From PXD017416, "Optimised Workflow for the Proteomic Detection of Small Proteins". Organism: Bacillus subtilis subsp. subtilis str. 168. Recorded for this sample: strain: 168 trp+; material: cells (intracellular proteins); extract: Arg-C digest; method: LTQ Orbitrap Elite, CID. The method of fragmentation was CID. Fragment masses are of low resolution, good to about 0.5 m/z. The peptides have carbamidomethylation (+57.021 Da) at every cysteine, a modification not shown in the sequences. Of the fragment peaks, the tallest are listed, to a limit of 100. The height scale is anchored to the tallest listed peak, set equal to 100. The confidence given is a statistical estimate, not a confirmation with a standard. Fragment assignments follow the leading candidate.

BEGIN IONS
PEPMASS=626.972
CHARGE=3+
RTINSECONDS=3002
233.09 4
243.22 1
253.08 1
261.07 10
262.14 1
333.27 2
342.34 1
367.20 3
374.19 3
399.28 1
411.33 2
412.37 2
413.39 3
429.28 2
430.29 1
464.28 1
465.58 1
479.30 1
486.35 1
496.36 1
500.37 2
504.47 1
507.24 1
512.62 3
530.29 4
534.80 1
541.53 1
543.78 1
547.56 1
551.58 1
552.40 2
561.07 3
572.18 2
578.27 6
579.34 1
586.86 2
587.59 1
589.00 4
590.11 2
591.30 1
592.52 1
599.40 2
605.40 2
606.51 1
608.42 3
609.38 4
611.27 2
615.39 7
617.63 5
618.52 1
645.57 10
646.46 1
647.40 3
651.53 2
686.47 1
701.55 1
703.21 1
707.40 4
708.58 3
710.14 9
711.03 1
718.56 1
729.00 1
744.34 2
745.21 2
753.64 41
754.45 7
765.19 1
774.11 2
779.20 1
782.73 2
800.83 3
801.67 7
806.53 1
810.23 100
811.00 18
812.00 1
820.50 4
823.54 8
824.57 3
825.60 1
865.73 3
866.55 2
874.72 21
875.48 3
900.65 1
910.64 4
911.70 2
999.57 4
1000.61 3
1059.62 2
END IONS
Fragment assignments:
ion	m/z
y14²⁺	810.23
y13²⁺	753.64
y15²⁺	874.72
y11²⁺	645.57
b2	261.07
y12²⁺	710.14
y5	578.27
y10²⁺	589.00
y6	707.40
y7	820.50
b9²⁺	530.29
a2	233.09
b3	374.19
b13²⁺	774.11
b10²⁺	586.86
y5+i	579.34
Candidate sequences:
* MELSEIRAELENMASR: near certain, 99%
Mods: none | Formula: C76H131N23O28S2 | Calculated monoisotopic mass: 1877.8975 Da | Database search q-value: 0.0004 | Species: Bacillus subtilis | Neutral mass: 1877.894 Da | Stretches of unproven order: R7-E9, N12-M13, A14-R16